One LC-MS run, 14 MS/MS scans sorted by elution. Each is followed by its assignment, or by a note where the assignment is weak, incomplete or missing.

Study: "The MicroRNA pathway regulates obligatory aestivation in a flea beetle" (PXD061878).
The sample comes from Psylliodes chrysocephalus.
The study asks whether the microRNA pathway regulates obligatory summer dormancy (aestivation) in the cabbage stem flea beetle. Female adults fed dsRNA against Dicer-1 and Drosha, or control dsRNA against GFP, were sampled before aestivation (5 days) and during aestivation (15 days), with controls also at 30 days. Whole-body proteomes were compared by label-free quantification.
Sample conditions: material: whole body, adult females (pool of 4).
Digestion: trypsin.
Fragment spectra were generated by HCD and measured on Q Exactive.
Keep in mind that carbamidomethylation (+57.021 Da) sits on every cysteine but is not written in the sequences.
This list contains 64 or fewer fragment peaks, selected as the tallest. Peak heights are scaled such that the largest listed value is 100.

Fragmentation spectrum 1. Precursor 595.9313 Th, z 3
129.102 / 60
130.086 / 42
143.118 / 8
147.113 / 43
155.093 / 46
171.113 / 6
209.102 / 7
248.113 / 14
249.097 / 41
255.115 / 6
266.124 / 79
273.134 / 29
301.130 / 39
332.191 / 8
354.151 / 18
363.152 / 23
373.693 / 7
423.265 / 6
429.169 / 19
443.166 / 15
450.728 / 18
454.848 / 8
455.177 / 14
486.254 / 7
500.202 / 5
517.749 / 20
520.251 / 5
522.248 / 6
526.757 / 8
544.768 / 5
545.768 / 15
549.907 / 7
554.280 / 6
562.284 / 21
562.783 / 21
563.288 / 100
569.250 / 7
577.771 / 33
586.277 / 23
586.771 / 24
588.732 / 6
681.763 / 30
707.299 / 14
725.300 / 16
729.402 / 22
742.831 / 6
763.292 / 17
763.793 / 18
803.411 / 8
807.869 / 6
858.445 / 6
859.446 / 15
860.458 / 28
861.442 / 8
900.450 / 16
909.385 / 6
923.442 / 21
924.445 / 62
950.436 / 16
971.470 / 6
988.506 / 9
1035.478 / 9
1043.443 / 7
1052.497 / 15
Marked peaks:
147.113,y1 +K
423.265,y3 +YI
373.693,y6++ +HAD
803.411,y7 +G
900.450,y8 +P
450.728,y8++
707.299,y12++
742.831,y13++ +A
549.907,y14+++ +Y
301.130,b2 +HY
255.115,b4++ +AH
725.300,b6 +TD
363.152,b6++
443.166,b7++ +C
588.732,b10++ +PGH
681.763,b12++ +AD
763.292,b13++ +Y
129.102,y1-H2O
130.086,y1-NH3
1043.443,y9-NH3
354.151,b3-H2O
273.134,a2
266.124,internal-GHA
763.793,b13++ 13C
Best hit: HYAHTDCPGHADYIK at M+1
Conf.: 0.99
Monoisotopic mass: 1783.7737 Da
Intensity explained: 43%
Protein's organism: Psylliodes chrysocephalus

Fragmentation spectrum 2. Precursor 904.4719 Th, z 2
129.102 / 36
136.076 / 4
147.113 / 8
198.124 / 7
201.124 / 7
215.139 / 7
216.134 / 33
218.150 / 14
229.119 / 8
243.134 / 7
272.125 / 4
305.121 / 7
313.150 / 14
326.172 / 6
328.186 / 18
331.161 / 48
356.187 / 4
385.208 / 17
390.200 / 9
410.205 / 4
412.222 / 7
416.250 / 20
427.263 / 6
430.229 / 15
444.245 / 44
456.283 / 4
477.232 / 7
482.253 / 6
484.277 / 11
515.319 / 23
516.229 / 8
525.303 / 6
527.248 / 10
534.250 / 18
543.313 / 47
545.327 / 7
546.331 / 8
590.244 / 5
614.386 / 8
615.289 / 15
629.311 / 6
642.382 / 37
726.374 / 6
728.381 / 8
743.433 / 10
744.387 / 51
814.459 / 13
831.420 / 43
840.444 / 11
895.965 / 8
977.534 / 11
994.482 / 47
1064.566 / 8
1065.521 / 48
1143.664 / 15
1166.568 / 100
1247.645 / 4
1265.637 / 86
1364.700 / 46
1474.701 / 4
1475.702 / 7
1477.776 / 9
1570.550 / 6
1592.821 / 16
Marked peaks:
147.113,y1 +K
218.150,y2 +A
390.200,y4 +GD
477.232,y5 +S
534.250,y6 +G
744.387,y8 +PL
831.420,y9 +S
994.482,y10 +Y
1065.521,y11 +A
1166.568,y12 +T
1265.637,y13 +V
1364.700,y14 +V
1477.776,y15 +I
1592.821,y16 +D
216.134,b2 +SK
331.161,b3 +D
444.245,b4 +I
543.313,b5 +V
642.382,b6 +V
743.433,b7 +T
814.459,b8 +A
977.534,b9 +Y
1064.566,b10 +S
129.102,y1-H2O
201.124,y2-NH3
726.374,y8-H2O
198.124,b2-H2O
313.150,b3-H2O
525.303,b5-H2O
416.250,a4
515.319,a5
614.386,a6
895.965,p-NH3++
229.119,internal-DI
328.186,internal-DIV
412.222,internal-PLGSG
456.283,internal-KDIV
527.248,internal-PLGSGD
136.076,Imm-Y
Best hit: SKDIVVTAYSPLGSGDAK
Conf.: 0.75

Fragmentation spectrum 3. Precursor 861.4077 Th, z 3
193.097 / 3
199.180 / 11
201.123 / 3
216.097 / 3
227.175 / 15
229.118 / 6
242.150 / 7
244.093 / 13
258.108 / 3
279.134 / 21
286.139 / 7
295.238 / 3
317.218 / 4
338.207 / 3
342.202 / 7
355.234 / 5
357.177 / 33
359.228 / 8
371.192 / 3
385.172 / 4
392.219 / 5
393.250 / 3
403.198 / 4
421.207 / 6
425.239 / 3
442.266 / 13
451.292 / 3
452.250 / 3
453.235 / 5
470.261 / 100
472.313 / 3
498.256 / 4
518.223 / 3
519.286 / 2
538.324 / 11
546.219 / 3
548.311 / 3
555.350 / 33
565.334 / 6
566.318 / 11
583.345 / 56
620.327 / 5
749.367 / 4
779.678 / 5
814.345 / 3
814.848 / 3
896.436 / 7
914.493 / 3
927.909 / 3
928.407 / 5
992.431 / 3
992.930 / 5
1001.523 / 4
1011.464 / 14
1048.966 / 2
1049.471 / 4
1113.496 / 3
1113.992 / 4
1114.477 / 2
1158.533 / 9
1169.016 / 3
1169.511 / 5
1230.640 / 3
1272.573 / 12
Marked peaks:
393.250,y3 +FVK
814.345,y13++
927.909,y15++ +NI
992.431,y16++ +E
1048.966,y17++ +L
1113.496,y18++ +E
227.175,b2 +IL
355.234,b3 +Q
1169.016,y19-NH3++
338.207,b3-NH3
199.180,a2
814.848,y13++ 13C
928.407,y15++ 13C
992.930,y16++ 13C
1049.471,y17++ 13C
1113.992,y18++ 13C
1169.511,y19-NH3++ 13C
Best hit: ILQELENIDDECEDKDIDFVK at M+2
Conf.: 0.90
Monoisotopic mass: 2579.1949 Da
Intensity explained: 14%
Protein's organism: Psylliodes chrysocephalus

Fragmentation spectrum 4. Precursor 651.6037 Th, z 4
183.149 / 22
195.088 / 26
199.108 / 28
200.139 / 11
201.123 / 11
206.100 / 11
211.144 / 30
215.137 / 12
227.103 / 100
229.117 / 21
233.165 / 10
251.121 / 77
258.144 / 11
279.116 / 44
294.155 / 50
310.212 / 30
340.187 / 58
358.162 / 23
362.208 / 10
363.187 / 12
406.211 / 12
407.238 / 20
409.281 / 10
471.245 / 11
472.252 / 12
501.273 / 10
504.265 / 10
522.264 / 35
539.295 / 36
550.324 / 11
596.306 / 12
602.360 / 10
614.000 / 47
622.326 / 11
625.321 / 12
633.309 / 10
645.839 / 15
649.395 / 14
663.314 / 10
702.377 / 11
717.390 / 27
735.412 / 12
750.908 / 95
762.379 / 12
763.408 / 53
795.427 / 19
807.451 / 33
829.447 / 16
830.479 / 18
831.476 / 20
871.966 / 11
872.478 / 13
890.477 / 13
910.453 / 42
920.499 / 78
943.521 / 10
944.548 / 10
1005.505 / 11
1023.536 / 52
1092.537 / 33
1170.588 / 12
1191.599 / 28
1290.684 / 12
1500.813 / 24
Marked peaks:
406.211,y3 +MQK
663.314,y5 +QE
762.379,y6 +V
890.477,y7 +K
1005.505,y8 +D
1092.537,y9 +S
1191.599,y10 +V
596.306,y10++
1290.684,y11 +V
645.839,y11++
702.377,y12++ +L
1500.813,y13 +P
750.908,y13++
807.451,y14++ +L
871.966,y15++ +E
920.499,y16++ +P
614.000,y16+++
195.088,b2 +GH
294.155,b3 +V
407.238,b4 +I
522.264,b5 +D
763.408,b7 +QI
258.144,y2-NH3
872.478,y7-H2O
735.412,a7
183.149,internal-IP-CO
199.108,internal-PE-CO
201.123,internal-ID-CO
211.144,internal-IP
227.103,internal-PE
229.117,internal-ID
310.212,internal-PLV
340.187,internal-IPE
409.281,internal-PLVV
550.324,internal-PELPL
649.395,internal-PELPLV
Best hit: GHVIDQIPELPLVVSDKVQEMQK at M+1
Conf.: 0.99
Monoisotopic mass: 2601.3836 Da
Intensity explained: 65%
Protein's organism: Psylliodes chrysocephalus

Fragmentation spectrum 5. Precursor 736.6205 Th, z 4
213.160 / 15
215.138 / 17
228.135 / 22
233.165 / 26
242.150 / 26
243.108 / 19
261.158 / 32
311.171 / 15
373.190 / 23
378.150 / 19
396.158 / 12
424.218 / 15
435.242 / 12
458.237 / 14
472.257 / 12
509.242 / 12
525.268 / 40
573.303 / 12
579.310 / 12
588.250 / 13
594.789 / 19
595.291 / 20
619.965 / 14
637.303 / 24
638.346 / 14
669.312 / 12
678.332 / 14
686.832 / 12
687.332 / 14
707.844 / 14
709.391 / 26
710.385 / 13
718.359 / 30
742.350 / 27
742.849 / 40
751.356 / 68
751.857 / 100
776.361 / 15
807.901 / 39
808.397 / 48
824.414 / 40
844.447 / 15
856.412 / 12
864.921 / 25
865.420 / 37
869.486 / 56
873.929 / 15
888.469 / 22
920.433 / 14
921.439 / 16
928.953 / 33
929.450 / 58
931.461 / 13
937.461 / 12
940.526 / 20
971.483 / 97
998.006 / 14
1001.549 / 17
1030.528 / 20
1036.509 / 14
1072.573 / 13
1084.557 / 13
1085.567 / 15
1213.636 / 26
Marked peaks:
261.158,y2 +NK
424.218,y3 +Y
525.268,y4 +T
638.346,y5 +I
709.391,y6 +A
824.414,y7 +D
971.483,y8 +F
1084.557,y9 +I
937.461,b9
594.789,b11++ +HN
686.832,b13++ +PS
751.356,b14++ +E
807.901,b15++ +I
864.921,b16++ +N
928.953,b17++ +Q
311.171,y5-NH3++
920.433,b9-NH3
678.332,b13-NH3++
742.350,b14-H2O++
742.849,b14-NH3++
856.412,b16-NH3++
595.291,b11++ 13C
687.332,b13++ 13C
751.857,b14++ 13C
808.397,b15++ 13C
865.420,b16++ 13C
921.439,b9-NH3 13C
929.450,b17++ 13C
1085.567,y9 13C
Best hit: NSHSIEVAVHNPSEINQIFDAITYNK at M+3
Conf.: 0.98
Monoisotopic mass: 2939.4413 Da
Intensity explained: 59%
Protein's organism: Psylliodes chrysocephalus

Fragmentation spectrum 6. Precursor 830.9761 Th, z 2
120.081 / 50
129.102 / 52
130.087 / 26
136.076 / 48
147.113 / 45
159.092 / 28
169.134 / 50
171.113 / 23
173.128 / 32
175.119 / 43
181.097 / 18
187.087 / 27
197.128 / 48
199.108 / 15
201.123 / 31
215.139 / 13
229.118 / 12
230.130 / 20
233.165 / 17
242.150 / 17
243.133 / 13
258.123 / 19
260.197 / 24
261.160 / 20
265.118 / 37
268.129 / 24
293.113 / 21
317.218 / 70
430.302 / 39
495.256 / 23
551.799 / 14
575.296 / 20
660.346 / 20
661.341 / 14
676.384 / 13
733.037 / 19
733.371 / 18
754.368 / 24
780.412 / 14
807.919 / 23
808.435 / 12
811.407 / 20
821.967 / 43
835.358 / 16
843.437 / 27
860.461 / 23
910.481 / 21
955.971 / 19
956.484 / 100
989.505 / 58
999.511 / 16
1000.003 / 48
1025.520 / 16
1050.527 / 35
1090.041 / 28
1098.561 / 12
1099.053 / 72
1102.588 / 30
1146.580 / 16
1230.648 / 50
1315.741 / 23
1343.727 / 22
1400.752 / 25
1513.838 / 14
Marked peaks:
147.113,y1 +K
260.197,y2 +L
317.218,y3 +G
430.302,y4 +I
660.346,b5
860.461,b7 +TV
989.505,b8 +E
495.256,b8++
1102.588,b9 +L
551.799,b9++
1230.648,b10 +Q
1343.727,b11 +I
1400.752,b12 +G
1513.838,b13 +L
129.102,y1-H2O
130.087,y1-NH3
843.437,b7-NH3
1315.741,a11
821.967,p-NH3++
120.081,Imm-F
Best hit: RNFLETVELQIGLK at M+1
Conf.: 0.99
Monoisotopic mass: 1658.9356 Da
Intensity explained: 37%
Protein's organism: Psylliodes chrysocephalus

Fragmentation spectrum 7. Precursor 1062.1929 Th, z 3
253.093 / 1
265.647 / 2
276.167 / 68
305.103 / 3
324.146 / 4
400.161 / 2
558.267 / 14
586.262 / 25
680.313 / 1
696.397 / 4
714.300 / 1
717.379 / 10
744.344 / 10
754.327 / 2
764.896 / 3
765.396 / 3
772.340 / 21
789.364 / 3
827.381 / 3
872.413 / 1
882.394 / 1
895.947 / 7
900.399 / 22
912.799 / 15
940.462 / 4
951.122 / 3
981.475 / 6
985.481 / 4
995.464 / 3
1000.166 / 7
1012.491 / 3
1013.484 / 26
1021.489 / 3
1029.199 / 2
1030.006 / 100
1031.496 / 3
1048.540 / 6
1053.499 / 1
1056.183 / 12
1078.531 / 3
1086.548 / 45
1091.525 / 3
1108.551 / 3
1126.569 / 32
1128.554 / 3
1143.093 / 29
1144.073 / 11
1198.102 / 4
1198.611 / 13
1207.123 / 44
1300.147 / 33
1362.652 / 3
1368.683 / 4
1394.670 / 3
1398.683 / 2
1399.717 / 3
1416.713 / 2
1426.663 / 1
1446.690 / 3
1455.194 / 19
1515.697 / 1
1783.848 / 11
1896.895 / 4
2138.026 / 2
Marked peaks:
276.167,y2 +TR
1048.540,y9
717.379,y13++
895.947,y16++ +PME
981.475,y18++ +GN
1030.006,y19++ +P
1086.548,y20++ +L
1143.093,y21++ +I
1207.123,y22++ +Q
1300.147,y23++ +W
1368.683,y24++ +H
586.262,b5
772.340,b6 +W
900.399,b7 +Q
1013.484,b8 +I
1126.569,b9 +L
1455.194,b26++
1416.713,y13-NH3
1021.489,y19-NH3++
1198.102,y22-H2O++
1198.611,y22-NH3++
754.327,b6-H2O
882.394,b7-H2O
995.464,b8-H2O
1108.551,b9-H2O
1446.690,b26-NH3++
558.267,a5
744.344,a6
1056.183,p-H2O+++
253.093,internal-DH
324.146,internal-HW
400.161,internal-FDH
Best hit: SVFDHWQILPGNPMEAGTRPYGIVQDTR
Conf.: 0.90
Monoisotopic mass: 3183.5560 Da
Intensity explained: 83%
Protein's organism: Psylliodes chrysocephalus

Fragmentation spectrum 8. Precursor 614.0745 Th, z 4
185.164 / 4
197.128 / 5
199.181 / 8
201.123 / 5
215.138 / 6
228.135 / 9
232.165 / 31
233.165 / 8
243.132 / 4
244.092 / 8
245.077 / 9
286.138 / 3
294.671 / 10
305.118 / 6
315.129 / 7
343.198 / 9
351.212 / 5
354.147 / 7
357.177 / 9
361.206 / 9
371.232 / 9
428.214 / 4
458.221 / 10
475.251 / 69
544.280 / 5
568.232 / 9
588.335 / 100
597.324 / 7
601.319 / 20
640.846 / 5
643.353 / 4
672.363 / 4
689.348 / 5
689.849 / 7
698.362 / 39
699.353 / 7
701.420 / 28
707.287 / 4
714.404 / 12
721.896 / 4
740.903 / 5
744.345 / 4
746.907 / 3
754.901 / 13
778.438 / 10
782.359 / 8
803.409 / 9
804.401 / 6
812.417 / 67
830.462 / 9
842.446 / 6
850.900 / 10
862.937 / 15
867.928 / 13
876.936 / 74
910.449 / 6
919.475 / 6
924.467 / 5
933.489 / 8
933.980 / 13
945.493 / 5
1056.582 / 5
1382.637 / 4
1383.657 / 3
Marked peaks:
232.165,y2 +AK[+14.0157]
361.206,y3 +E
475.251,y4 +N
588.335,y5 +L
294.671,y5++
701.420,y6 +L
351.212,y6++
830.462,y7 +E
945.493,y8 +D
699.353,y12++
371.232,b3 +KLE
601.319,b5 +TE
714.404,b6 +L
1056.582,b9 +QTL
597.324,b10++ +H
640.846,b11++ +S
698.362,b12++ +D
754.901,b13++ +L
812.417,b14++ +D
876.936,b15++ +E
933.489,b16++ +L
215.138,y2-NH3
343.198,y3-H2O
458.221,y4-NH3
689.348,b12-H2O++
689.849,b12-NH3++
803.409,b14-H2O++
867.928,b15-H2O++
924.467,b16-H2O++
228.135,internal-LN
243.132,internal-LE
244.092,internal-NE
245.077,internal-DE
315.129,internal-NEA
357.177,internal-LNE
428.214,internal-LNEA
Best hit: KLETELQTLHSDLDELLNEAK[+14.0157]
Conf.: 0.40
Other candidates: KLETELQTLHSDLDELLNE[+14.0157]AK (0.30)

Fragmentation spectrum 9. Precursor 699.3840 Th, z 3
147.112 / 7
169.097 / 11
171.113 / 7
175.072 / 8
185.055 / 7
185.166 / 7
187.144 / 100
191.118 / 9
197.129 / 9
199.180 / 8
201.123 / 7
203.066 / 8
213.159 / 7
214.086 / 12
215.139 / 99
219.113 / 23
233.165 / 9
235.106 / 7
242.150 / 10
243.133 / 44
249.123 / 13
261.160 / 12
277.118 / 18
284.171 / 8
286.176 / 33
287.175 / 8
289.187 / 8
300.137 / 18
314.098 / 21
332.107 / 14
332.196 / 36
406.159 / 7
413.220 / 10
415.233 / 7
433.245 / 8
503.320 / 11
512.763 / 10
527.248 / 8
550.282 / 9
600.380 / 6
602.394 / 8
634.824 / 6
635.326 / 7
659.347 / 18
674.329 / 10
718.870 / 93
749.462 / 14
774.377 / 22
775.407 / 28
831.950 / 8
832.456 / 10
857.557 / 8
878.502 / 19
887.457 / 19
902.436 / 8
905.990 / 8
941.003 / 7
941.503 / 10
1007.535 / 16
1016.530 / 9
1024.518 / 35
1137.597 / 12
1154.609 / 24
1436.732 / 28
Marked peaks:
659.347,y6
774.377,y7 +D
887.457,y8 +I
1024.518,y9 +H
512.763,y9++
1137.597,y10 +I
634.824,y11++ +M
1436.732,y13 +PA
718.870,y13++
775.407,y14++ +L
831.950,y15++ +L
941.003,y17++ +AF
215.139,b2 +TL
286.176,b3 +A
433.245,b4 +F
197.129,b2-H2O
415.233,b4-H2O
187.144,a2
169.097,internal-PA
191.118,internal-AF-CO
219.113,internal-AF
233.165,internal-FL-CO
261.160,internal-FL
300.137,internal-PAM
332.196,internal-LAF
413.220,internal-LPAM
550.282,internal-PAMIH
635.326,y11++ 13C
832.456,y15++ 13C
941.503,y17++ 13C
Best hit: TLAFLLPAMIHIDGQTTPR at M+1
Conf.: 0.99
Monoisotopic mass: 2094.1296 Da
Intensity explained: 65%
Protein's organism: Psylliodes chrysocephalus

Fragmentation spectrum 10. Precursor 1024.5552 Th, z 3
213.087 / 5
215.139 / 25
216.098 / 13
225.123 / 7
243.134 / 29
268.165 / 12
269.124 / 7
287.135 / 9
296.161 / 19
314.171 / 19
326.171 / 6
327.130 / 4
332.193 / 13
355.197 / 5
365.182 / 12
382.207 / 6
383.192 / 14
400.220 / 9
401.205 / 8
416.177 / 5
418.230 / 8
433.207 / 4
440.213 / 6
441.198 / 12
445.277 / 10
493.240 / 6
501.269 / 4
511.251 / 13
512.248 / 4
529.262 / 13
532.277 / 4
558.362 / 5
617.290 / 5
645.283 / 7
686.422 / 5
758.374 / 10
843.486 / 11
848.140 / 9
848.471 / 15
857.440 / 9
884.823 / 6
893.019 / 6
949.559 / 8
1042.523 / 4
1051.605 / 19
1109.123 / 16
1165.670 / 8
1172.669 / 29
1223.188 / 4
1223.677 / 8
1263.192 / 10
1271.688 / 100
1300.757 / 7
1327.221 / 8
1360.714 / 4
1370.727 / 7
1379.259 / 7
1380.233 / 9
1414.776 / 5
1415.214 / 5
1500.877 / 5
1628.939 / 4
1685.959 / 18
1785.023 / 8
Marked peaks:
332.193,y3 +NAK
445.277,y4 +I
558.362,y5 +I
686.422,y6 +Q
1172.669,y10
1300.757,y11 +K
1500.877,y13 +SL
1628.939,y15 +GA
1685.959,y16 +G
843.486,y16++
1785.023,y17 +V
893.019,y17++
949.559,y18++ +L
1051.605,y20++ +GF
1109.123,y21++ +D
1165.670,y22++ +I
1271.688,y24++ +PD
1379.259,y26++ +SQ
1414.776,y27++ +A
243.134,b2 +EL
314.171,b3 +A
401.205,b4 +S
529.262,b5 +Q
1263.192,y24-NH3++
1327.221,y25-NH3++
1370.727,y26-NH3++
225.123,b2-H2O
296.161,b3-H2O
383.192,b4-H2O
511.251,b5-H2O
215.139,a2
501.269,a5
213.087,internal-PD
216.098,internal-SQ
269.124,internal-ASQ-H2O
287.135,internal-ASQ
326.171,internal-PDI
355.197,internal-KPE
400.220,internal-LASQ
433.207,internal-IDGF
441.198,internal-PDID
Best hit: ELASQPDIDGFLVGGASLKPEFIQIINAK at M+1
Conf.: 0.99
Monoisotopic mass: 3069.6387 Da
Intensity explained: 77%
Protein's organism: Psylliodes chrysocephalus

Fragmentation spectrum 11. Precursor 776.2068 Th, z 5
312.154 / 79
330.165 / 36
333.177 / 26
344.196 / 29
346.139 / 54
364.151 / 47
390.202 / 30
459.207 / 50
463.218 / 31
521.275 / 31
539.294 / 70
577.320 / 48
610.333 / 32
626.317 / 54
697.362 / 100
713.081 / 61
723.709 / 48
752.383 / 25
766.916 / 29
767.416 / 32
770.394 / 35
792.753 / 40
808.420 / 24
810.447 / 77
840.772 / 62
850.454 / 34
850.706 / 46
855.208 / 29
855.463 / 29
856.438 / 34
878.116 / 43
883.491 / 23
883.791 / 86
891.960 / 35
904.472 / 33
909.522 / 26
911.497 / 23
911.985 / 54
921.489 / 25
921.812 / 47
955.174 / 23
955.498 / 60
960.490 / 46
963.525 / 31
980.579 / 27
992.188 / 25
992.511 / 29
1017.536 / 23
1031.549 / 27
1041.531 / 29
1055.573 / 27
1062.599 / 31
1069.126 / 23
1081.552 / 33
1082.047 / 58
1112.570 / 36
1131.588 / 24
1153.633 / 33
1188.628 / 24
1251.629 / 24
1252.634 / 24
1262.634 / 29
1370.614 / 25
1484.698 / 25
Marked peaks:
333.177,y3 +ADK
904.472,y9
1041.531,y10 +H
521.275,y10++
856.438,y17++
891.960,y18++ +A
960.490,y19++ +H
1188.628,y23++
792.753,y23+++
840.772,y25+++ +GS
883.791,y26+++ +E
921.489,y27+++ +L
955.174,y28+++ +T
330.165,b3 +DTI
459.207,b4 +E
770.394,b7 +PTL
883.491,b8 +L
1112.570,b10 +QT
697.362,y14-NH3++
1081.552,y21-H2O++
1082.047,y21-NH3++
1131.588,y22-NH3++
1251.629,y25-H2O++
312.154,b3-H2O
752.383,b7-H2O
344.196,internal-PVF
Best hit: DTIEPTLLQTLEGSPVFLHAGPFANIAHGSNSIIADK at M+3
Conf.: 0.85
Monoisotopic mass: 3872.9949 Da
Intensity explained: 43%
Protein's organism: Psylliodes chrysocephalus

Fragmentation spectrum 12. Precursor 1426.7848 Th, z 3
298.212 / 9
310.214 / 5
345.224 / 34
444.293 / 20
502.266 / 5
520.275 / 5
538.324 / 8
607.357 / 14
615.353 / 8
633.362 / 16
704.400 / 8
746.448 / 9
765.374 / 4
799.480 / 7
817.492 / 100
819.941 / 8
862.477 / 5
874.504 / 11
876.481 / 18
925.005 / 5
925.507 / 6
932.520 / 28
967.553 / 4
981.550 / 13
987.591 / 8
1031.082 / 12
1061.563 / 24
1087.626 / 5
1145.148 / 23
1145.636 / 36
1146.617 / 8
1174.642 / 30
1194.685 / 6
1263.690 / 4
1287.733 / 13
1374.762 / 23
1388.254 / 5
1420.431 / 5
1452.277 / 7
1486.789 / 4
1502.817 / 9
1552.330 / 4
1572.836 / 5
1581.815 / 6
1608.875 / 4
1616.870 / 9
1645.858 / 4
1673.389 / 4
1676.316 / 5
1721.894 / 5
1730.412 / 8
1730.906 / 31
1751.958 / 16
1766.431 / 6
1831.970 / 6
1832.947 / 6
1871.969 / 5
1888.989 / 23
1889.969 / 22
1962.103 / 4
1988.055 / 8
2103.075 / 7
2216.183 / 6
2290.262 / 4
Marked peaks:
345.224,y3 +GLR
444.293,y4 +V
607.357,y5 +Y
932.520,y8 +DPL
1061.563,y9 +E
1174.642,y10 +L
1287.733,y11 +L
1374.762,y12 +S
1502.817,y13 +Q
1616.870,y14 +N
1832.947,y16 +TN[+0.9840]
1889.969,y17 +G
1263.690,y23++
1581.815,y28++
1645.858,y29++ +K
1766.431,y32++ +AGI
298.212,b3 +LAL
633.362,b6 +YTA
746.448,b7 +L
817.492,b8 +A
874.504,b9 +G
987.591,b10 +I
819.941,b15++
1751.958,b16 +L
876.481,b16++
925.005,b17++ +P
1962.103,b18 +I
981.550,b18++
1031.082,b19++ +V
1087.626,b20++ +L
1145.148,b21++ +D
1194.685,b22++ +V
1388.254,b26++
1452.277,b27++ +Q
1552.330,b29++ +SL
1608.875,b30++ +L
1673.389,b31++ +E
1730.906,b32++ +D
1871.969,y17-H2O
615.353,b6-H2O
799.480,b8-H2O
1831.970,b17-NH3
1486.789,b28-H2O++
1721.894,b32-H2O++
1420.431,p-H2O+++
310.214,internal-PIV
538.324,internal-PIVLD
925.507,b17++ 13C
Best hit: LALYTALAGIKPHECLPIVLDVGTN[+0.9840]NQSLLEDPLYVGLR at M+1
Conf.: 0.80
Other candidates: LALYTALAGIKPHECLPIVLDVGTNN[+0.9840]QSLLEDPLYVGLR at M+1 (0.10)
Protein's organism: Psylliodes chrysocephalus

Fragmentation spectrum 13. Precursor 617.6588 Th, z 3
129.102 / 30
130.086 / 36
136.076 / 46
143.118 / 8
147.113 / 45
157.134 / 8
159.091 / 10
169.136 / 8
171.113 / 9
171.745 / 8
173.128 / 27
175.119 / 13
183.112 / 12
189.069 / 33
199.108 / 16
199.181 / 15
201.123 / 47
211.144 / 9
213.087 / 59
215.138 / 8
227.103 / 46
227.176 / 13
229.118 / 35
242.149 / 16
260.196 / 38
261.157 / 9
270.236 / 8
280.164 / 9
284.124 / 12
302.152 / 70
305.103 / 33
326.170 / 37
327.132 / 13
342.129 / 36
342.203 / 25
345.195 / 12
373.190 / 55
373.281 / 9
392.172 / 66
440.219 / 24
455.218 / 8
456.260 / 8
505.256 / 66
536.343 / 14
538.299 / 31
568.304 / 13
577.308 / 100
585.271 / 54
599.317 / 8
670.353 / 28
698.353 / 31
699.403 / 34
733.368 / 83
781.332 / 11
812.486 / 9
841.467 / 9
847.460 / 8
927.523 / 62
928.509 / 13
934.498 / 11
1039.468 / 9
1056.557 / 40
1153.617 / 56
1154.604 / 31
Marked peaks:
147.113,y1 +K
260.196,y2 +I
373.281,y3 +L
536.343,y4 +Y
699.403,y5 +Y
812.486,y6 +L
927.523,y7 +D
1056.557,y8 +E
1153.617,y9 +P
577.308,y9++
189.069,b2 +MG
302.152,b3 +L
373.190,b4 +A
585.271,b6 +PD
698.353,b7 +L
1039.468,b10 +PED
129.102,y1-H2O
130.086,y1-NH3
568.304,y9-H2O++
345.195,a4
670.353,a7
143.118,internal-GL-CO
171.113,internal-GL
199.108,internal-PE-CO
199.181,internal-LI-CO
201.123,internal-DL-CO
211.144,internal-LP
213.087,internal-PD
227.103,internal-PE
227.176,internal-LI
229.118,internal-DL
242.149,internal-GLA
284.124,internal-APD
326.170,internal-PDL
327.132,internal-YY
342.129,internal-PED
440.219,internal-LYY
136.076,Imm-Y
Best hit: MGLAPDLPEDLYYLIK
Conf.: 0.99
Monoisotopic mass: 1849.9536 Da
Intensity explained: 70%
Protein's organism: Psylliodes chrysocephalus

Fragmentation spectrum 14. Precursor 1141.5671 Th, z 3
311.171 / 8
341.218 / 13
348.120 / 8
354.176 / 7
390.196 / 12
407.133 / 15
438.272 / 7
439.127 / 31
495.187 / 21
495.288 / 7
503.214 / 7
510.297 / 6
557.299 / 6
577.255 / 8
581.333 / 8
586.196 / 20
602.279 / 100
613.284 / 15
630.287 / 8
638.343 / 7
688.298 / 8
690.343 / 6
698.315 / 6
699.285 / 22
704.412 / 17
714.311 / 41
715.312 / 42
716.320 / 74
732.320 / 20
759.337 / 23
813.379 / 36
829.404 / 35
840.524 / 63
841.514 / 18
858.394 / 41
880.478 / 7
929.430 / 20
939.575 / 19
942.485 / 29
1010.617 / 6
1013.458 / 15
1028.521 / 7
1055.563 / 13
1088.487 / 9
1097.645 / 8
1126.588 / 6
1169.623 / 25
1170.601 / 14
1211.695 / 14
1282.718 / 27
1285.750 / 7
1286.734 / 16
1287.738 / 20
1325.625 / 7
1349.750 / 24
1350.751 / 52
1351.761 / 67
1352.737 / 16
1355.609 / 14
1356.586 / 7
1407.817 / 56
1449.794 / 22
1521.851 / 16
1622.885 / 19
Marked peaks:
390.196,y3 +NEK
602.279,y5 +PD
716.320,y6 +N
829.404,y7 +L
942.485,y8 +L
1055.563,y9 +L
1169.623,y10 +N
1282.718,y11 +L
1622.885,y14 +LNI
439.127,b3 +DYC
586.196,b4 +F
699.285,b5 +I
1356.586,b11
698.315,y6-H2O
341.218,internal-LNI
438.272,internal-LLNP
Best hit: DYCFISN[+0.9840]IDNLGATVDLNILNLLLNPDNEK at M+1
Conf.: 0.30
Other candidates: DYCFISNIDN[+0.9840]LGATVDLNILNLLLNPDNEK at M+1 (0.25); DYCFISNIDNLGATVDLN[+0.9840]ILNLLLNPDNEK at M+1 (0.10); DYCFISNIDNLGATVDLNILNLLLNPDNEK at M+2 (0.10)